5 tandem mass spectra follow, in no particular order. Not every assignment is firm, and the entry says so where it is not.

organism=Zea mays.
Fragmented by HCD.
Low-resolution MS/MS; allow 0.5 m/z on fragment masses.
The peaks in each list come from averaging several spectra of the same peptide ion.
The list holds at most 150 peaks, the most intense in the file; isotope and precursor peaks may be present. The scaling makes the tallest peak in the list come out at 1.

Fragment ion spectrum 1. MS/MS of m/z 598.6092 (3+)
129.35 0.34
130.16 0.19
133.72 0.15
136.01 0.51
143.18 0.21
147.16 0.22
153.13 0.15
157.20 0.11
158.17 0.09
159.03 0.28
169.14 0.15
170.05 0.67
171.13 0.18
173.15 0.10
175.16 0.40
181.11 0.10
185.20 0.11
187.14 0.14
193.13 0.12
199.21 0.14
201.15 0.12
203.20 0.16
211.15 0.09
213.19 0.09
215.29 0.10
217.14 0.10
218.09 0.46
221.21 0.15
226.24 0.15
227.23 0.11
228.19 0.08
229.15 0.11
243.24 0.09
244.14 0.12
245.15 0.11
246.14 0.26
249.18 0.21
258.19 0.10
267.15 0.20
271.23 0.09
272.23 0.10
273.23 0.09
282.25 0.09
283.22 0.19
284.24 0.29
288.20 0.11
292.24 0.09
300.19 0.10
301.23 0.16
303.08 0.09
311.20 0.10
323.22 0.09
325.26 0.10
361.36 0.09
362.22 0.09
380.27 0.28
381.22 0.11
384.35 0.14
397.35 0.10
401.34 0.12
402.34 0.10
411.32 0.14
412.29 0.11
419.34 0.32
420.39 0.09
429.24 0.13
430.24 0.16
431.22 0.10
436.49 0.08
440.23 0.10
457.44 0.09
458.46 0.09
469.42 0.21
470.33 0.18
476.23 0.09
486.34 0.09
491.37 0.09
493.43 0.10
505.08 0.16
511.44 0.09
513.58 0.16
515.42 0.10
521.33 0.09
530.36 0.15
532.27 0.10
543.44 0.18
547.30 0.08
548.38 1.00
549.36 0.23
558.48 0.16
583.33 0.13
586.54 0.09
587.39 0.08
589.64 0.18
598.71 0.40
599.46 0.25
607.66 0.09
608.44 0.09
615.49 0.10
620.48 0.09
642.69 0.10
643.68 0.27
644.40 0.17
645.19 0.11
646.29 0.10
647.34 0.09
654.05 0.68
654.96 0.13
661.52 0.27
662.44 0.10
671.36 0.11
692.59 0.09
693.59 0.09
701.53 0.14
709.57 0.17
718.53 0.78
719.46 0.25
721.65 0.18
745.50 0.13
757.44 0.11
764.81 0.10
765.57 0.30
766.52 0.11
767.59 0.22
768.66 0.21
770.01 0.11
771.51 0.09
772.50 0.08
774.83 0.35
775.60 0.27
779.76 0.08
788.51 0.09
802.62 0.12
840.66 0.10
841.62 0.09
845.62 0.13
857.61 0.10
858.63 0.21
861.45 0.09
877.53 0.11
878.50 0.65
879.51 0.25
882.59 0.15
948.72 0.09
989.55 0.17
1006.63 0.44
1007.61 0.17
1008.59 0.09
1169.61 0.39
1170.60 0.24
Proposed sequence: NMLEHYQC[+57.0215]GIEMIR, 0.99
Intensity explained: 33%
Bond coverage: 12 of 13
Order not fixed by the main ion series: L3-E4
Assignments:
| m/z | ion |
|---|---|
| 136.01 | Imm-Y |
| 157.20 | y1-18 |
| 175.16 | y1 |
| 218.09 | a2 |
| 229.15 | b2-17 |
| 246.14 | b2 |
| 288.20 | y2 |
| 401.34 | y3-18 |
| 419.34 | y3 |
| 420.39 | y3 M+1 |
| 548.38 | y4 |
| 549.36 | y4 M+1 |
| 654.05 | y10(2+) |
| 661.52 | y5 |
| 662.44 | y5 M+1 |
| 718.53 | y6 |
| 719.46 | y6 M+1 |
| 774.83 | y12(2+) |
| 788.51 | b6 |
| 840.66 | y13(2+) |
| 878.50 | y7 |
| 879.51 | y7 M+1 |
| 1006.63 | y8 |
| 1007.61 | y8 M+1 |
| 1169.61 | y9 |
| 1170.60 | y9 M+1 |

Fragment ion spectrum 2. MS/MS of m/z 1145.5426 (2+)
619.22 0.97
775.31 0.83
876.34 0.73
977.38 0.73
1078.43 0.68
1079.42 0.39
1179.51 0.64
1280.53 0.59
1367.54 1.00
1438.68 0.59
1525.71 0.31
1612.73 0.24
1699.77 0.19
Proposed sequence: LTTTSSSSSASTTTTTGVEEDVK, 0.99
Intensity explained: 100%
Bond coverage: 12 of 22
Order not fixed by the main ion series: L1-S6, G17-V18, E19-K23
Assignments:
| m/z | ion |
|---|---|
| 619.22 | y5 |
| 775.31 | y7 |
| 876.34 | y8 |
| 977.38 | y9 |
| 1078.43 | y10 |
| 1079.42 | y10 M+1 |
| 1179.51 | y11 |
| 1280.53 | y12 |
| 1367.54 | y13 |
| 1438.68 | y14 |
| 1525.71 | y15 |
| 1612.73 | y16 |
| 1699.77 | y17 |

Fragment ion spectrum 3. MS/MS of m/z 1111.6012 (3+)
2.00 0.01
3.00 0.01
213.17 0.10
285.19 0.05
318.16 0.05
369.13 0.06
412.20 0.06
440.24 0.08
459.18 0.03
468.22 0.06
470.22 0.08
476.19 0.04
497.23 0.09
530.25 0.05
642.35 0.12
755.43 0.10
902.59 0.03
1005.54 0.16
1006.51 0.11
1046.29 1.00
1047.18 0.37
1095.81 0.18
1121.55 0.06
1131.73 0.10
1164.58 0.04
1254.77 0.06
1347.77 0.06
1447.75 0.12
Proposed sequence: LVQVGVNDVFAVPGDFN[+0.9840]LTLLDHLIAEPGLR, 0.60 or LVQVGVN[+0.9840]DVFAVPGDFNLTLLDHLIAEPGLR, 0.25
Positional isomers that this scan does not fully resolve.
Assignments (best match):
| m/z | ion |
|---|---|
| 213.17 | b2 |
| 412.20 | a4 |
| 440.24 | b4 |
| 497.23 | b5 |
| 642.35 | y6 |
| 755.43 | y7 |
| 1005.54 | y9 |
| 1006.51 | y9 M+1 |
| 1046.29 | y19(2+) |
| 1095.81 | y20(2+) |
| 1131.73 | y21(2+) |
| 1164.58 | b22(2+) |
| 1254.77 | y23(2+) |
| 1447.75 | y13 |

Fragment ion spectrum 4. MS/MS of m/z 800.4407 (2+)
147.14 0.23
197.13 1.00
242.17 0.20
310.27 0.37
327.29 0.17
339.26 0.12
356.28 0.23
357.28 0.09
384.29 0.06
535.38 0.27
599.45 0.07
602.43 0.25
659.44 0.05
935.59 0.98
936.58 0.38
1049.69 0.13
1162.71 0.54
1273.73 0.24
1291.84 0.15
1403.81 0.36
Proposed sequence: PVLQNIFGENLVEK, 0.90
Intensity explained: 79%
Bond coverage: 6 of 13
From protein: Histone acetyltransferase type B catalytic subunit (HAT1, Q8LPU4)
Order not fixed by the main ion series: P1-V2, N5-I6, F7-E9, N10-E13
Assignments:
| m/z | ion |
|---|---|
| 147.14 | y1 |
| 197.13 | b2 |
| 310.27 | b3 |
| 535.38 | b5-17 |
| 602.43 | y5 |
| 935.59 | y8 |
| 936.58 | y8 M+1 |
| 1162.71 | y10 |
| 1273.73 | y11-17 |
| 1403.81 | y12 |

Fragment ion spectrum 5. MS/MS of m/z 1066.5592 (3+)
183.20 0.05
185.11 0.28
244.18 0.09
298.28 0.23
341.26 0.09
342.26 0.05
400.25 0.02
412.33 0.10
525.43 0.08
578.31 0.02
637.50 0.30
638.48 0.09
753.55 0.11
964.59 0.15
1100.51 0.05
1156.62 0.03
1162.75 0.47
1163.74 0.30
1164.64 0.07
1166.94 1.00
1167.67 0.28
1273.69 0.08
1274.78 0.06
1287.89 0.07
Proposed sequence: LALVQVELPPEAFAENWQPTPDDHLVIR, 0.90
Intensity explained: 79%
Bond coverage: 9 of 27
Order not fixed by the main ion series: L1-A2, V4-Q5, P9-Q18, P19-T20, P21-D23, H24-R28
Assignments:
| m/z | ion |
|---|---|
| 185.11 | b2 |
| 298.28 | b3 |
| 525.43 | b5 |
| 637.50 | y5 |
| 638.48 | y5 M+1 |
| 753.55 | b7 |
| 964.59 | y8 |
| 1162.75 | y10 |
| 1163.74 | y10 M+1 |
| 1166.94 | y20(2+) |
| 1273.69 | y11-17 |
| 1274.78 | y11-17 M+1 |
| 1287.89 | y22(2+) |